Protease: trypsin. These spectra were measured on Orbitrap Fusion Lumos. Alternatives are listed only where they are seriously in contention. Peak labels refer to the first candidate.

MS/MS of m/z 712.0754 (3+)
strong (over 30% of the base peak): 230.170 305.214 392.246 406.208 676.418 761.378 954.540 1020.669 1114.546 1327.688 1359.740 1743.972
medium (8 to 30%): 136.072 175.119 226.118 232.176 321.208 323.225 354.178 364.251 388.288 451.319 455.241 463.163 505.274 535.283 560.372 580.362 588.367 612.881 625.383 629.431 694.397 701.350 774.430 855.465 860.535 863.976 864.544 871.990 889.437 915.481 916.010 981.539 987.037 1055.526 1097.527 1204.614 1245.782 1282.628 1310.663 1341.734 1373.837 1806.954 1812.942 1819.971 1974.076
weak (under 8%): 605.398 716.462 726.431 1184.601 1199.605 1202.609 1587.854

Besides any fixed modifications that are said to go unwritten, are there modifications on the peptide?
Yes, it carries a TMTpro tag on the N-terminus and a TMTpro tag on K4.

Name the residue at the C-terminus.
R, that is, arginine.

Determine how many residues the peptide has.
Its length is 14 residues.

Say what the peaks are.
175.119  y1
305.214  tag ion
354.178  int PQQ
364.251  a1
392.246  b1
535.283  y5
560.372  a3
588.367  b3
629.431  int PVK[TMTpro]
761.378  y7
871.990  y13 2+
889.437  y8
1020.669  b4
1097.527  y10-NH3
1114.546  y10
1245.782  b6
1373.837  b7

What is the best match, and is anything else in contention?
[TMTpro]-SPVK[TMTpro]PQQPESTTAR
Reliability: confident, 99%

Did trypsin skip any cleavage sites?
No missed sites.

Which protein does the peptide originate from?
HEAT repeat-containing protein 6 (Heatr6, Q6P1G0), residues 297 to 310.